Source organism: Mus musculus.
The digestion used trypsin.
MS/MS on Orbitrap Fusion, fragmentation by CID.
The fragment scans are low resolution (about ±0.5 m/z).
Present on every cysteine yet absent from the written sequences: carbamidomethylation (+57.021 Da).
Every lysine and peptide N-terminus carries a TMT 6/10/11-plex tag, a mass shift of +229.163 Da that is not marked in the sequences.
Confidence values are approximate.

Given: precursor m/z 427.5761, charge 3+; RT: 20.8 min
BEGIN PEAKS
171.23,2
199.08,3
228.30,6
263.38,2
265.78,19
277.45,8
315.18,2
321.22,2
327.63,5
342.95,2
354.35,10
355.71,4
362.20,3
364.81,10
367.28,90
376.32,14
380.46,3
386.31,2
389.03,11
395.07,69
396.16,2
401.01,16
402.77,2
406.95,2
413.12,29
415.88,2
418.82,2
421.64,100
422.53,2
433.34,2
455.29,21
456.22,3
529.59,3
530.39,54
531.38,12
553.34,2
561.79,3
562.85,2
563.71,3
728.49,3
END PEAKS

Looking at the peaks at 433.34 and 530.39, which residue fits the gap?
The residue matching the gap of 97.05 is proline (P), residue mass 97.05.

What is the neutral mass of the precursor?
The calculation (m/z − 1.00728) × 3 returns 1279.706 Da.

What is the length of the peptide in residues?
It contains 7 residues.

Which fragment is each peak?
433.34 -> y2 +GK, 530.39 -> y3 +P, 265.78 -> y3^2+, 728.49 -> y5 +PT, 364.81 -> y5^2+, 386.31 -> b1 +R, 553.34 -> b2 +S[+79.9663], 277.45 -> b2^2+, 455.29 -> b2-H3PO4, 228.30 -> b2-H3PO4^2+, 367.28 -> b4-H2O^2+, 376.32 -> y1 or b4^2+, 395.07 -> p-H3PO4^3+, 421.64 -> p-H2O^3+, 456.22 -> b2-H3PO4 isotope, 531.38 -> y3 isotope

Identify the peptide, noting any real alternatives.
RS[+79.9663]PTPGK [95%]